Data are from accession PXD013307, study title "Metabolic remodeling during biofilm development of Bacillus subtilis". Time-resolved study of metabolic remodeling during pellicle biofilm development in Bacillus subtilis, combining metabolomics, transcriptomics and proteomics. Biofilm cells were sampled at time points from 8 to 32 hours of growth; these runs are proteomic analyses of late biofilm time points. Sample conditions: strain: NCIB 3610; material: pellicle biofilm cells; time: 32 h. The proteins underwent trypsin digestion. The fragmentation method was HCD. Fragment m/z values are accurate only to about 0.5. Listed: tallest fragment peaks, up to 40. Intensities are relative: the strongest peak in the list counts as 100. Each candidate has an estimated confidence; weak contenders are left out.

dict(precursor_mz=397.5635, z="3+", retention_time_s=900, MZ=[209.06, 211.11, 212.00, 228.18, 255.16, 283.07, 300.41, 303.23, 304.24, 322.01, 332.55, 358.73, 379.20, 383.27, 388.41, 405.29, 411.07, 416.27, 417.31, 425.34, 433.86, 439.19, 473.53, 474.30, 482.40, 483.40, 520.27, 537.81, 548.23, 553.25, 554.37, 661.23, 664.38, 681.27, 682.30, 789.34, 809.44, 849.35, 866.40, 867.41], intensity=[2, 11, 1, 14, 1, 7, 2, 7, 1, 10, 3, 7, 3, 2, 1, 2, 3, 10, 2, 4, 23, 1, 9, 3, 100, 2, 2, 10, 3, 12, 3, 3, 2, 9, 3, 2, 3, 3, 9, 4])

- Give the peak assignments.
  [(303.23, "y2 +KR"), (416.27, "y3 +L"), (553.25, "y4 +H"), (681.27, "y5 +Q"), (809.44, "y6 +Q"), (866.40, "y7 +G"), (433.86, "y7++"), (482.40, "y8++ +P"), (322.01, "y8+++"), (228.18, "b2 +VQ"), (664.38, "y5-NH3"), (211.11, "b2-NH3"), (379.20, "b7-H2O++"), (417.31, "y3 isotope"), (554.37, "y4 isotope"), (682.30, "y5 isotope"), (867.41, "y7 isotope")]

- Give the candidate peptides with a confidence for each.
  {"VQPGQQHLKR": 0.99}